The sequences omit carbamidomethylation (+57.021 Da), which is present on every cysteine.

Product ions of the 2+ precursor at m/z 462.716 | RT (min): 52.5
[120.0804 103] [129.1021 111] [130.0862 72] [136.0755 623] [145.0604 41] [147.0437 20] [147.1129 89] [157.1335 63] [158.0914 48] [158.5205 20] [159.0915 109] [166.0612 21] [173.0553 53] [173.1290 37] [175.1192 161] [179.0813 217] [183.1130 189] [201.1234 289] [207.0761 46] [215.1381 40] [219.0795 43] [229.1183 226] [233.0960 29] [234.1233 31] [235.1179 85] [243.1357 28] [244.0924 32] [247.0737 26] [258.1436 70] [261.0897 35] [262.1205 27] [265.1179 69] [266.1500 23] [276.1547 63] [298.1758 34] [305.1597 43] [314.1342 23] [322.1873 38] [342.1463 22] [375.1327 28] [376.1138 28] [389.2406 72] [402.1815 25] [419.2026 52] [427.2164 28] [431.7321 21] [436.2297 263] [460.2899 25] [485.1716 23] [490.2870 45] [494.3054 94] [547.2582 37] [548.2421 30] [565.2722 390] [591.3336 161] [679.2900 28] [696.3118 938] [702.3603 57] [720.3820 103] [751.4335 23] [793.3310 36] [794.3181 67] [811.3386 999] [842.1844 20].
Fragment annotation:
120.0804: imm F
158.0914: y1-NH3+
175.1192: y1+
201.1234: a2+
219.0795: internal-DM-CO
229.1183: b2+
233.0960: internal-ME-CO
234.1233: internal-NF-CO
244.0924: internal-EN
247.0737: internal-DM
261.0897: internal-ME
262.1205: internal-NF
305.1597: y2-NH3+
322.1873: y2+
342.1463: b3-H2O+
375.1327: internal-MEN
376.1138: internal-DME
419.2026: y3-NH3+
436.2297: y3+
547.2582: y4-H2O+
548.2421: y4-NH3+
565.2722: y4+
679.2900: y5-NH3+
696.3118: y5+
793.3310: y6-H2O+
794.3181: y6-NH3+
811.3386: y6+
Suggested sequence: LDMENFR [99%]
Molecular formula: C39H61N11O13S
Calculated monoisotopic mass: 923.4171 Da
Intensity explained: 59%
From protein: Inter-alpha-trypsin inhibitor heavy chain H2 (ITIH2, P19823)
Protein positions: 160-166
Peptide ends: one end was not made by the enzyme
Residues the ladder does not order: none

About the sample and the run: Sample from Homo sapiens. The sample: material: L-PRF conditioned medium; extract: conditioned medium, 3 kDa ultrafiltration. Proteins were cut into peptides with trypsin. Acquisition details: instrument LTQ Orbitrap Elite, fragmentation HCD.